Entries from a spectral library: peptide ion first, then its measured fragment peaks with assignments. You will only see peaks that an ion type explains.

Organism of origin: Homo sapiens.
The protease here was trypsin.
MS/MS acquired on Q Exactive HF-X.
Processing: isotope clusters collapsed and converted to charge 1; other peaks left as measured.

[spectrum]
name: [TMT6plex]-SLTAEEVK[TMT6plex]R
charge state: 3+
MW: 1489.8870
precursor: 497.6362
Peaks
102.06 ; intensité 12 <imm(E)>,
112.09 ; intensité 5 <imm(R-NH3)>,
158.09 ; intensité 6 <y1-NH3>,
175.12 ; intensité 35 <y1>,
230.17 ; intensité 58 <intact tag>,
289.21 ; intensité 3 <a1>,
317.20 ; intensité 9 <b1>,
371.74 ; intensité 1 <y4-H2O++>,
402.29 ; intensité 3 <a2>,
430.29 ; intensité 10 <b2>,
480.79 ; intensité 1 <y6++>,
513.32 ; intensité 5 <b3-H2O>,
515.35 ; intensité 10 <y2-NH3>,
531.34 ; intensité 12 <b3>,
574.38 ; intensité 2 <a4>,
584.36 ; intensité 3 <b4-H2O>,
586.38 ; intensité 1 <int(EVK[TMT6plex])>,
602.37 ; intensité 14 <b4>,
614.42 ; intensité 4 <y3-NH3>,
631.45 ; intensité 11 <y3>,
703.42 ; intensité 3 <a5>,
731.42 ; intensité 15 <b5>,
743.46 ; intensité 3 <y4-NH3>,
760.49 ; intensité 17 <y4>,
832.46 ; intensité 2 <a6>,
860.46 ; intensité 13 <b6>,
889.53 ; intensité 1 <y5>,
959.52 ; intensité 2 <b7>,
960.57 ; intensité 4 <y6>,
1061.62 ; intensité 6 <y7>,
1174.70 ; intensité 7 <y8>,
1490.90 ; intensité 100 <precursor>
Estimated confidence: 99%

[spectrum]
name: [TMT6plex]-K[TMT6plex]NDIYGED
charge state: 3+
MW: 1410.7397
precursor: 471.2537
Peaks
102.06 ; intensité 6 <imm(E)>,
116.03 ; intensité 3 <y1-H2O>,
134.05 ; intensité 16 <y1>,
136.08 ; intensité 12 <imm(Y)>,
159.08 ; intensité 3 <int(GE-CO)>,
187.07 ; intensité 4 <int(GE)>,
230.17 ; intensité 16 <intact tag>,
245.08 ; intensité 7 <y2-H2O>,
302.10 ; intensité 1 <y3-H2O>,
559.43 ; intensité 1 <a1>,
587.43 ; intensité 1 <b1>,
701.47 ; intensité 2 <b2>,
816.50 ; intensité 100 <b3>,
901.59 ; intensité 3 <a4>,
929.58 ; intensité 12 <b4>,
1064.65 ; intensité 6 <a5>,
1092.65 ; intensité 6 <b5>,
1149.67 ; intensité 6 <b6>
Estimated confidence: 99%

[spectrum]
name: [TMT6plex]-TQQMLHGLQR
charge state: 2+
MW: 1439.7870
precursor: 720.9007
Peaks
101.07 ; intensité 6 <imm(Q)>,
104.05 ; intensité 5 <imm(M)>,
110.07 ; intensité 50 <imm(H)>,
112.09 ; intensité 7 <imm(R-NH3)>,
143.12 ; intensité 4 <int(GL-CO)>,
157.11 ; intensité 3 <y1-H2O>,
158.09 ; intensité 9 <y1-NH3>,
171.11 ; intensité 3 <int(GL)>,
175.12 ; intensité 56 <y1>,
195.09 ; intensité 14 <int(HG)>,
230.17 ; intensité 100 <intact tag>,
242.15 ; intensité 3 <int(LQ)>,
251.15 ; intensité 4 <int(LH)>,
286.15 ; intensité 10 <y2-NH3>,
299.17 ; intensité 3 <int(GLQ)>,
303.18 ; intensité 7 <y2>,
303.22 ; intensité 18 <a1>,
308.17 ; intensité 12 <int(LHG)>,
331.22 ; intensité 28 <b1>,
416.26 ; intensité 3 <y3>,
431.28 ; intensité 4 <a2>,
436.23 ; intensité 6 <int(HGLQ)>,
441.27 ; intensité 3 <b2-H2O>,
456.26 ; intensité 5 <y4-NH3>,
459.28 ; intensité 17 <b2>,
473.28 ; intensité 22 <y4>,
559.34 ; intensité 7 <a3>,
561.31 ; intensité 6 <b8-NH3++>,
587.34 ; intensité 38 <b3>,
593.32 ; intensité 13 <y5-NH3>,
610.34 ; intensité 19 <y5>,
711.90 ; intensité 9 <precursor-H2O++>,
718.38 ; intensité 47 <b4>,
723.43 ; intensité 10 <y6>,
803.47 ; intensité 10 <a5>,
831.46 ; intensité 46 <b5>,
854.47 ; intensité 13 <y7>,
940.53 ; intensité 13 <a6>,
965.50 ; intensité 3 <y8-NH3>,
968.52 ; intensité 34 <b6>,
982.53 ; intensité 12 <y8>,
1025.54 ; intensité 52 <b7>,
1093.56 ; intensité 6 <y9-NH3>,
1110.58 ; intensité 19 <y9>,
1110.63 ; intensité 9 <a8>,
1138.63 ; intensité 13 <b8>,
1266.69 ; intensité 10 <b9>
Estimated confidence: 99%